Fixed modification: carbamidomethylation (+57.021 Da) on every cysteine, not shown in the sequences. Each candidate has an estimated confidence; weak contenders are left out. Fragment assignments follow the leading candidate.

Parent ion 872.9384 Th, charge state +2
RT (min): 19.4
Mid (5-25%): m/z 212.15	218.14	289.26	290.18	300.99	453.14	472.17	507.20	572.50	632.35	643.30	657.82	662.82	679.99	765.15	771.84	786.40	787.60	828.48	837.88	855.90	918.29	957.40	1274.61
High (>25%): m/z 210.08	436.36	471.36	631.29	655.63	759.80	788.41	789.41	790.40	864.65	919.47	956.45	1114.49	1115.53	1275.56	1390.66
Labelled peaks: 210.08 is b3-H2O; 218.14 is y2; 289.26 is y3; 436.36 is y4; 453.14 is b5-H2O; 471.36 is b5; 472.17 is b5 isotope; 507.20 is y5; 631.29 is b6; 632.35 is b6 isotope; 655.63 is b13++; 759.80 is y14++; 789.41 is y8; 828.48 is y16-H2O++; 837.88 is y16++; 918.29 is y9; 956.45 is b9; 1114.49 is y11; 1274.61 is y12
Peptide: AVGKDCPVEPNAAFAAK
Certainty: near certain, 99%
Runners-up: n/a
Modified residues: only the fixed ones
Chemical formula: C76H121N21O24S
Monoisotopic mass: 1743.8614 Da
Explained intensity: 46%
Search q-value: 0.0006
From protein: Glutamate dehydrogenase (gdh-1, Q23621)
Residues: 458-474
Taxon: Caenorhabditis elegans
Precursor neutral mass: 1743.862 Da
Order taken from the database: V2-G3, K4-D5, P7-V8, P10-A12, A16-K17

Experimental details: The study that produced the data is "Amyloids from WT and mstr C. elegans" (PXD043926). The material is from Caenorhabditis elegans. Conditions of this sample: strain: N2; genotype: wild type; material: whole worms; time: young adult; extract: amyloid enrichment (water-recovered, NaCl-precipitated insoluble fraction). The proteins were cleaved with trypsin. Data were collected with HCD fragmentation on Orbitrap Fusion Lumos. The fragment scans are low resolution (about ±0.5 m/z).